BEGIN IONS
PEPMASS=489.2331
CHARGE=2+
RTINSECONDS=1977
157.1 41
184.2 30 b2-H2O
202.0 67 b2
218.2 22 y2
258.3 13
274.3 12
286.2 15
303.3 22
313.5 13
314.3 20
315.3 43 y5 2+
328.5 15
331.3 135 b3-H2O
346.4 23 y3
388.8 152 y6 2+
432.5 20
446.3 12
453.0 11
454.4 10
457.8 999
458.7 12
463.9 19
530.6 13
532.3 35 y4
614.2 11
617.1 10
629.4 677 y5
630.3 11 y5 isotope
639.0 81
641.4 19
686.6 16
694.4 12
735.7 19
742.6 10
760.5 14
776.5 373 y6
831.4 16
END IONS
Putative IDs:
1. (+57.02)-GSFPWQAK: likely, 80%
Measured neutral mass: 976.452 Da

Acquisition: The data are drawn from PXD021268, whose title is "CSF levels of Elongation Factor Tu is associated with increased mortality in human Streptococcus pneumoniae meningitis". Organism(s): Homo sapiens. Cleaved with trypsin. Fragmentation by CID; spectra measured on LTQ Orbitrap. Fragment m/z values are accurate only to about 0.5.